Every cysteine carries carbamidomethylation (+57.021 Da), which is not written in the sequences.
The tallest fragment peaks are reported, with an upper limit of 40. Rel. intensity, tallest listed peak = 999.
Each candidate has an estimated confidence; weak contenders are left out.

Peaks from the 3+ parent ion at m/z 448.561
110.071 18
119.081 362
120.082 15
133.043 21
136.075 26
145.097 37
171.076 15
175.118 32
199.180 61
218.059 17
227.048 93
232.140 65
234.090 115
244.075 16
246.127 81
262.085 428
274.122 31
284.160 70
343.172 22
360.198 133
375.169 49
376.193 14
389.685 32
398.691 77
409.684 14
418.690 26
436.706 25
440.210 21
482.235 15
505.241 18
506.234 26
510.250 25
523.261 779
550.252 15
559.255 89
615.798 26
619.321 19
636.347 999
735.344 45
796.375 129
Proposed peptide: LLSGTHVMEGSGR (90%)
Molecular formula: C55H94N18O19S | Matched intensity: 9% | Residues whose order the peaks leave open: S3-T5, V7-E9, G10-S11
Ions assigned: 559.255 is y11++; 232.140 is y2; 199.180 is a2; 735.344 is y7; 175.118 is y1; 615.798 is y12++; 436.706 is y8++; 110.071 is immonium H; 550.252 is y11-H2O++; 376.193 is y4

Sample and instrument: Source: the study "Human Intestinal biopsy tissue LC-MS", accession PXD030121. Biological source: Homo sapiens. Proteomic analysis of colon biopsy tissue from ulcerative colitis patients, comparing responders and non-responders to infliximab, and severe versus mild disease without infliximab history. The aim is to identify candidate drug targets and predictors of non-response to infliximab. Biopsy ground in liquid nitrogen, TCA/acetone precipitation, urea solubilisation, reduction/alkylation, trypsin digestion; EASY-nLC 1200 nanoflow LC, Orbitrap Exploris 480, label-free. Conditions of this sample: material: colon biopsy tissue; clinical group: severe ulcerative colitis; treatment: none (no infliximab history). The proteins had been digested by trypsin. Precursors were fragmented using HCD; instrument: Orbitrap Exploris 480.